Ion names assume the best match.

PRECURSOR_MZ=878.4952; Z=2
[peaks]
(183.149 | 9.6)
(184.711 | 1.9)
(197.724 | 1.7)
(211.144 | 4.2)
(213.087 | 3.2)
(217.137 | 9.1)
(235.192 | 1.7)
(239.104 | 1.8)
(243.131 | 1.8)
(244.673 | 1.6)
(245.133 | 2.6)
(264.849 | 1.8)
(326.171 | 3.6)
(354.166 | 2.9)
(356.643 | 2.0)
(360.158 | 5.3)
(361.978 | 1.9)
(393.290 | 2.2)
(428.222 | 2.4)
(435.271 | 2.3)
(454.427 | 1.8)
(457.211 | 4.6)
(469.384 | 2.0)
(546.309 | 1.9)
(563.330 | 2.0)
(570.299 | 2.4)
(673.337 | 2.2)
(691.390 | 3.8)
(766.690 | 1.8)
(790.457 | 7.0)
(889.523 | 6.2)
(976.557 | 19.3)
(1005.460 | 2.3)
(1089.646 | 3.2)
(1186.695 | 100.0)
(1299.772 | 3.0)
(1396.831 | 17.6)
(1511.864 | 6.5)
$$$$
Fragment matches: int. PL-CO (183.149); int. PL (211.144); int. DP (213.087); a2 (217.137); b2 (245.133); int. IDP (326.171); b3 (360.158); y3 (435.271); b4 (457.211); y4-NH3 (546.309); y4 (563.330); b5 (570.299); y5 (691.390); y6 (790.457); y7 (889.523); y8 (976.557); y9 (1089.646); y10 (1186.695); y11 (1299.772); y12 (1396.831); y13 (1511.864)
Assignment: MIDPLPLSVVQQFIR (very high, 99%)
Modified residues: none; Formula: C81H134N20O21S; Bond coverage: 11 of 14; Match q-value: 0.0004; Protein match: Ribosome biogenesis ATPase RIX7 (RIX7, Q07844); Location: 473-487; Measured neutral mass: 1754.976 Da; Peptide ends: one end was not made by the enzyme; Order taken from the database: M1-I2, F13-R15

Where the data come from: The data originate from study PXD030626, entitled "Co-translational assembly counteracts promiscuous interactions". Taxon: Saccharomyces cerevisiae. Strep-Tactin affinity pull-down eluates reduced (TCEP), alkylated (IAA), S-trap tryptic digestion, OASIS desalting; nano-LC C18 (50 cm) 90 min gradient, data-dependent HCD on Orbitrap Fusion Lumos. Experimental condition: material: affinity pull-down eluate. The digest was prepared with trypsin. MS/MS acquired on Orbitrap Fusion Lumos. The software merged each recognised isotope cluster into one peak at charge 1.